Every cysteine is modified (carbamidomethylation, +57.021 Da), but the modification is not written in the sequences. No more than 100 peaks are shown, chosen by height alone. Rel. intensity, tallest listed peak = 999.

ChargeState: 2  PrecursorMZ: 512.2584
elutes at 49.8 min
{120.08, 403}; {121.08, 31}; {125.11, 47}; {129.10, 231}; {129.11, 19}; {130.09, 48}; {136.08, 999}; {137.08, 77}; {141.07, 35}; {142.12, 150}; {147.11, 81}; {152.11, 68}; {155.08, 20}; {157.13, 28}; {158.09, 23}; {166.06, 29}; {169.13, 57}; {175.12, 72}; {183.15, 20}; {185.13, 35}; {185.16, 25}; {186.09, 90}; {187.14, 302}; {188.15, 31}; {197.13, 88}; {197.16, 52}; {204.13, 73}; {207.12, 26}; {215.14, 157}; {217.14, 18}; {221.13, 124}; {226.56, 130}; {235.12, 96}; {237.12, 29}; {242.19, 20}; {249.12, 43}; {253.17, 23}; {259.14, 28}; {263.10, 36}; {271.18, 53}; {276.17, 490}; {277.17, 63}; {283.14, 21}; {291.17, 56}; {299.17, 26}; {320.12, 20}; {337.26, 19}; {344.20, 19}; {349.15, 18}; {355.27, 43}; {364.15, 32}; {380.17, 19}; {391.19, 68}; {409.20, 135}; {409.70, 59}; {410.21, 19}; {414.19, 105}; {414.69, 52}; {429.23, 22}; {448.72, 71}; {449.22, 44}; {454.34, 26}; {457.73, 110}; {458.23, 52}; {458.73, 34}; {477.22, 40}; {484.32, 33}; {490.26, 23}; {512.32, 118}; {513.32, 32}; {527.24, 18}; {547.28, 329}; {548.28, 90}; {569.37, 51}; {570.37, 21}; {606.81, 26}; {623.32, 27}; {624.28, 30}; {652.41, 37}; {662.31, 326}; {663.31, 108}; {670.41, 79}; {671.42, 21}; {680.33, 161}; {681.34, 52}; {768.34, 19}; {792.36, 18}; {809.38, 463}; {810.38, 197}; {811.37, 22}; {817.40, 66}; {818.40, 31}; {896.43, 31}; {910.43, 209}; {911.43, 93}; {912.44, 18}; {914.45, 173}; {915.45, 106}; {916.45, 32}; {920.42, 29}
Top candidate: LTFDGVDTR
Probability correct: 99%
Modifications: none
Molecular formula: C44H70N12O16
Calculated mass: 1022.5033 Da
Precursor mass error: -1.0 ppm
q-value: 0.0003
Protein: 2-oxoacid:acceptor oxidoreductase, alpha subunit (Ferpe_0301, H9UA99)
Precursor neutral mass: 1022.502 Da
Annotated peaks: y2 (276.17) | y7 (809.38) | imm. F (120.08) | y5 (547.28) | y6 (662.31) | a2 (187.14) | y8 (910.43) | y7 M+1 (810.38) | b2 (215.14) | TF-CO internal (221.13) | y6 M+1 (663.31) | y8 M+1 (911.43) | y5 M+1 (548.28) | b2-H2O (197.13) | y1 (175.12) | y3 (391.19) | y2 M+1 (277.17) | TF internal (249.12) | FD internal (263.10) | TFD internal (364.15) | a2 M+1 (188.15) | imm. F M+1 (121.08) | y4-NH3 2+ (237.12) | y2-NH3 (259.14) | y1-NH3 (158.09) | y4 (490.26) | FDG internal (320.12) | b3-H2O (344.20) | imm. R (129.11) | y8 M+2 (912.44)

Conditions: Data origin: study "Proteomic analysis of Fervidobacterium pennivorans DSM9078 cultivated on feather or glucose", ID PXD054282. The biological source of the sample is Fervidobacterium pennivorans DSM 9078. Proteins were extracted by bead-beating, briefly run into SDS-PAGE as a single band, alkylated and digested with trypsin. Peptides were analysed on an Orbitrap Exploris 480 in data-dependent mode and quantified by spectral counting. Peptides were generated by digestion with trypsin. The mass spectrometer was Orbitrap Exploris 480.